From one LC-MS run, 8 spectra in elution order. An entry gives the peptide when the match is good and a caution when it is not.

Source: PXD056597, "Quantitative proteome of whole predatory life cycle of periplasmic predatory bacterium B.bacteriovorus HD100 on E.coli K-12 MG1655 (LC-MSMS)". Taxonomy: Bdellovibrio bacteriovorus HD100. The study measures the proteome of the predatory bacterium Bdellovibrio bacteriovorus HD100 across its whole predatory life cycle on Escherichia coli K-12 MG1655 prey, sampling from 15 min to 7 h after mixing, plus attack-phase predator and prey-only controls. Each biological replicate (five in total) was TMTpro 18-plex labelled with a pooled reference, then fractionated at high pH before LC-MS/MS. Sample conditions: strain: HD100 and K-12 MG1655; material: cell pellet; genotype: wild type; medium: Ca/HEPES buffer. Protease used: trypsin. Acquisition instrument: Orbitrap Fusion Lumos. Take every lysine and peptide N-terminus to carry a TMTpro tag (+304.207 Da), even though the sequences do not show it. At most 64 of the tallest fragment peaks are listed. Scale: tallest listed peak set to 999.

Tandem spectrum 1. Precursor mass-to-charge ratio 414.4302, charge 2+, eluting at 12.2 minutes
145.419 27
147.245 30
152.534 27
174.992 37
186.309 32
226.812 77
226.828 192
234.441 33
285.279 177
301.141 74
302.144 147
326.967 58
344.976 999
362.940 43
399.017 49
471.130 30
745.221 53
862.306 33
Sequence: no peptide assigned

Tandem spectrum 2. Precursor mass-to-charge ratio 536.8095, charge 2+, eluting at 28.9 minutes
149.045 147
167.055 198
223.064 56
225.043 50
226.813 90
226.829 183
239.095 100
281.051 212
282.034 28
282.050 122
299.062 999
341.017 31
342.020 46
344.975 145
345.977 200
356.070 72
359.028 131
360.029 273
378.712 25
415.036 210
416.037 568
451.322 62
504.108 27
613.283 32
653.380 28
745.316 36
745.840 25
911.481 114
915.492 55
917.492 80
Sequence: unidentified

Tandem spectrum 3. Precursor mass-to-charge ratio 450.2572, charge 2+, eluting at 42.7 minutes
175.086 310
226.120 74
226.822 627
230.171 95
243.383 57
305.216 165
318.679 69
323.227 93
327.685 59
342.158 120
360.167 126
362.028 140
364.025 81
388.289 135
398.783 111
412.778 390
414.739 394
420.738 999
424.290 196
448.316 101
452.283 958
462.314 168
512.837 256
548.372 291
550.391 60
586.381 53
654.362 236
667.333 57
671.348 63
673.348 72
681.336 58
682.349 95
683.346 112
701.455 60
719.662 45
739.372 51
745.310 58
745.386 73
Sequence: unknown

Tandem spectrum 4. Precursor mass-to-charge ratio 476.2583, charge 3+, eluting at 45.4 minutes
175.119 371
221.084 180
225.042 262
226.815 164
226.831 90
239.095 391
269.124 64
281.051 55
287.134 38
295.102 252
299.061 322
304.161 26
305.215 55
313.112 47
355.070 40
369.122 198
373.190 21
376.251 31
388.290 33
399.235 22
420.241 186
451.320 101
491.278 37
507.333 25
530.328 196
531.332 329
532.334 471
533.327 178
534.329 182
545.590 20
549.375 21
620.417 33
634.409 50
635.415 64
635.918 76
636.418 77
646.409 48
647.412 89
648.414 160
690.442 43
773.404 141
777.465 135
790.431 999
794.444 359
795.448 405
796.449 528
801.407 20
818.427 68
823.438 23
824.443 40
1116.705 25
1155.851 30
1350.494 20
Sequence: not identified

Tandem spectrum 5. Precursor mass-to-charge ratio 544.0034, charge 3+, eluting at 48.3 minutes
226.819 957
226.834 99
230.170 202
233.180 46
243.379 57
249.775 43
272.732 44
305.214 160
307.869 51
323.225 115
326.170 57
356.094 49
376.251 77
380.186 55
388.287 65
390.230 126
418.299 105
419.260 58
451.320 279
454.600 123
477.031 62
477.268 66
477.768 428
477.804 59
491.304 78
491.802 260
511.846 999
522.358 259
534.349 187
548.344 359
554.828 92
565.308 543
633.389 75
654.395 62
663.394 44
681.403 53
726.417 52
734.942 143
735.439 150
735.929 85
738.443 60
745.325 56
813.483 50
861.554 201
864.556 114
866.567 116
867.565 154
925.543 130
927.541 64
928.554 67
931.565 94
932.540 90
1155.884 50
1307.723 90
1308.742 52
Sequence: not identified

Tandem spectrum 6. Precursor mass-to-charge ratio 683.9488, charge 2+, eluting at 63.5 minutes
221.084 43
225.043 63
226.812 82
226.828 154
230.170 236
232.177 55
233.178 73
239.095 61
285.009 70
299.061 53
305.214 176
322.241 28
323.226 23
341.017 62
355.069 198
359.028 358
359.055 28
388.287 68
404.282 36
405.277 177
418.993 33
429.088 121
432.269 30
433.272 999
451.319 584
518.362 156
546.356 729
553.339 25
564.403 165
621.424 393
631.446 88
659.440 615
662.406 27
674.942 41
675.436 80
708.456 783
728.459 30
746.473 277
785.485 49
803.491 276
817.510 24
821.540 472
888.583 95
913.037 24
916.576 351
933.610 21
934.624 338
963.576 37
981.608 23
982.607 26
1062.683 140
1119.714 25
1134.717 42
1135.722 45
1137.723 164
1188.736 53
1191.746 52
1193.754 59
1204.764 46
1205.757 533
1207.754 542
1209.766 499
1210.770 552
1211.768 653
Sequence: QIISGIK
Match confidence: 0.90
Formula: C50[13C]14H113N11[15N]4O16; Residues the ladder does not order: none
Fragment assignments:
whole tag: 305.214
a1: 405.277
b1: 433.272
y1: 451.319
a2: 518.362
b2: 546.356
y2: 564.403
y3: 621.424
a3: 631.446
b3: 659.440
p-H2O(2+): 674.942
p-NH3(2+): 675.436
y4: 708.456
b4-H2O: 728.459
b4: 746.473
b5-H2O: 785.485
b5: 803.491
y5: 821.540
a6: 888.583
b6: 916.576
y6: 934.624

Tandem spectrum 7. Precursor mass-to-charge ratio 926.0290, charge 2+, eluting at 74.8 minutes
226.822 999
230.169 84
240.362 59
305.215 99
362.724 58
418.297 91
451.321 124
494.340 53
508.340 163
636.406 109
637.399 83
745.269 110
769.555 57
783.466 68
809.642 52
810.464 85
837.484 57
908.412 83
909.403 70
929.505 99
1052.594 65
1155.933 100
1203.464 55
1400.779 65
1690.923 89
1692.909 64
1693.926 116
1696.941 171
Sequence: none found

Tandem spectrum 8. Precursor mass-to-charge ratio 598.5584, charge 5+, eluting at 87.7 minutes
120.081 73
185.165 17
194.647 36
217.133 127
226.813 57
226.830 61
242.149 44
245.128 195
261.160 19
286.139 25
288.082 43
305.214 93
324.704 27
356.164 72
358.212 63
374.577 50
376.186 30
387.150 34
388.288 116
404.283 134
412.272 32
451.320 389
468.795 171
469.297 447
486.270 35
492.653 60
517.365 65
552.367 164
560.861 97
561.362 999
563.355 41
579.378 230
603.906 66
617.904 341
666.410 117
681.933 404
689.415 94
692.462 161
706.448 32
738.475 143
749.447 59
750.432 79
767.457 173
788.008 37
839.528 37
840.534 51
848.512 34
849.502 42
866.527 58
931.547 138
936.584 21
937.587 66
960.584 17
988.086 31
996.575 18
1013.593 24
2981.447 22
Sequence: no peptide assigned